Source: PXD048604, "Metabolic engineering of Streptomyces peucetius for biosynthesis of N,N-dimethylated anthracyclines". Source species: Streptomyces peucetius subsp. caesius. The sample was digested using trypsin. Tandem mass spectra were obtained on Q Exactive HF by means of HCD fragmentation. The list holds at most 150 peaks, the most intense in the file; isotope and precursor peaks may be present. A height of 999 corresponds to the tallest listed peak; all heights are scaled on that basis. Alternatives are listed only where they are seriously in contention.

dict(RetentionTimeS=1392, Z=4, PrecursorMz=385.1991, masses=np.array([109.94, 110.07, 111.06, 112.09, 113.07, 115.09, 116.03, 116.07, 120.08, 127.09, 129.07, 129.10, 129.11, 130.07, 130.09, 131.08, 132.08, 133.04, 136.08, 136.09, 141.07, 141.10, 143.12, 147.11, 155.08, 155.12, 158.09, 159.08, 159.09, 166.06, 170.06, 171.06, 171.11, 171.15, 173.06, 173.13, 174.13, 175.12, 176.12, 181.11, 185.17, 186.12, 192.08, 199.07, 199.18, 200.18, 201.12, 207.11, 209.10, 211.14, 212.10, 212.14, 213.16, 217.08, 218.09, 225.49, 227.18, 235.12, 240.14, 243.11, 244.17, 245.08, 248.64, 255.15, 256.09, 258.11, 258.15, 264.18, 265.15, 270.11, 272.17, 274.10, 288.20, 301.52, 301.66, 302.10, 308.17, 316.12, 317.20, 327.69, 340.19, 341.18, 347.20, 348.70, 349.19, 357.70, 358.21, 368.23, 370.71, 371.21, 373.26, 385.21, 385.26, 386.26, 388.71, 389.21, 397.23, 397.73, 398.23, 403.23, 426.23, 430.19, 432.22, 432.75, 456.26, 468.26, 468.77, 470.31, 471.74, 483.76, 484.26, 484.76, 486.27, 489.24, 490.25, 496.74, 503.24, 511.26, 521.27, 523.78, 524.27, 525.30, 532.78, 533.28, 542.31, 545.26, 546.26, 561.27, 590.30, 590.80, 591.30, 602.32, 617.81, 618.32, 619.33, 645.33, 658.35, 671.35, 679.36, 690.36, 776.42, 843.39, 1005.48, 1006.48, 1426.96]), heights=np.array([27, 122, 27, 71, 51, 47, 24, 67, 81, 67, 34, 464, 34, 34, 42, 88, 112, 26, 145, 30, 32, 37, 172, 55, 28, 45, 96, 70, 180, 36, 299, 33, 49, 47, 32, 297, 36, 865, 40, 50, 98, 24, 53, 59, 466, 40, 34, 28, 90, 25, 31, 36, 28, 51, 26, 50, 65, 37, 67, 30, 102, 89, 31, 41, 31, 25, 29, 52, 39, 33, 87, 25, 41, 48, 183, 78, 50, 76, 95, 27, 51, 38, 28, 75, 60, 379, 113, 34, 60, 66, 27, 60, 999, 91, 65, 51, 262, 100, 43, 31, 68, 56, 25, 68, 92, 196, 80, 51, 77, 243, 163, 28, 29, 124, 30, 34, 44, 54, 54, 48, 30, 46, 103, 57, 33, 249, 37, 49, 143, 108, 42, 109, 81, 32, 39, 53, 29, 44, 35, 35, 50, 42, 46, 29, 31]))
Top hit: ASSIDEAAPHRLDR
Match probability: 99%
Elemental formula: C63H104N22O23
Monoisotopic mass: 1536.7645 Da
Explained intensity: 27%
Cleavages seen: 9 of 13
Protein match: RNA methyltransferase (OGH68_06435, A0ABY6I2D5)
Residues whose order the peaks leave open: A1-S2, S3-I4, H10-R11, L12-D13
Interpreted peaks:
m/z 175.12: y1
m/z 403.23: y3
m/z 348.70: y5++
m/z 397.23: y6++
m/z 265.15: y6+++
m/z 432.75: y7++
m/z 468.26: y8++
m/z 532.78: y9++
m/z 590.30: y10++
m/z 690.36: y12++
m/z 159.08: b2
m/z 158.09: y1-NH3
m/z 542.31: y4-NH3
m/z 679.36: y5-NH3
m/z 340.19: y5-NH3++
m/z 776.42: y6-NH3
m/z 388.71: y6-NH3++
m/z 523.78: y9-H2O++
m/z 141.07: b2-H2O
m/z 341.18: b4-H2O
m/z 131.08: a2
m/z 240.14: internal-AAP
m/z 316.12: internal-DEA
m/z 619.33: internal-PHRLD
m/z 110.07: immonium H
m/z 112.09: immonium R-NH3
m/z 129.11: immonium R
m/z 176.12: y1 iso1
m/z 389.21: y6-NH3++ iso1
m/z 397.73: y6++ iso1
m/z 398.23: y6++ iso2
m/z 468.77: y8++ iso1
m/z 524.27: y9-H2O++ iso1
m/z 533.28: y9++ iso1
m/z 590.80: y10++ iso1
m/z 591.30: y10++ iso2